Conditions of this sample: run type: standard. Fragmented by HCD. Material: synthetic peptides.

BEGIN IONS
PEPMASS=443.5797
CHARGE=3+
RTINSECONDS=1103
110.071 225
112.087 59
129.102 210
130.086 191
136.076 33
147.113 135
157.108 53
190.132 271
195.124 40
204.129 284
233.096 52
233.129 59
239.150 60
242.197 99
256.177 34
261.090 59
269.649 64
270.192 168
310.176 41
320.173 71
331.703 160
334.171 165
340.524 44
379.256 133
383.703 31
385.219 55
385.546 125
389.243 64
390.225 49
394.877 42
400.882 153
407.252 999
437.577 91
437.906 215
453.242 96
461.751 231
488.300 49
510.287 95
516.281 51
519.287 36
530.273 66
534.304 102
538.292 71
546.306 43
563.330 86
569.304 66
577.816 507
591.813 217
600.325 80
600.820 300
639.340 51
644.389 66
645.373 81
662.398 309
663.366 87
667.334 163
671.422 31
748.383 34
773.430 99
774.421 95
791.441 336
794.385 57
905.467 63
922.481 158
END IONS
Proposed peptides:
- RIHMEVRPYK (99%)
Calculated mass: 1327.7183 Da
Bond coverage: 8 of 9
Order taken from the database: R1-I2
Assignments:
110.071  Imm-H
112.087  Imm-R-NH3
129.102  y1-H2O
130.086  y1-NH3
136.076  Imm-Y
147.113  y1
195.124  b3-H2O 2+
204.129  b3 2+
233.096  int ME-CO
242.197  a2
256.177  int VR
261.090  int ME
269.649  b4 2+
270.192  b2
310.176  y2
331.703  y5 2+
334.171  b5 2+
379.256  a3
383.703  b6 2+
385.219  int EVR
389.243  b3-H2O
390.225  b3-NH3
407.252  b3
437.577  prec-H2O 3+
437.906  prec-NH3 3+
453.242  b7-NH3 2+
461.751  b7 2+
510.287  b8 2+
530.273  y8 2+
538.292  b4
546.306  y4-NH3
563.330  y4
577.816  y9-H2O 2+
591.813  b9 2+
639.340  a5
645.373  y5-NH3
662.398  y5
667.334  b5
773.430  y6-H2O
774.421  y6-NH3
791.441  y6
922.481  y7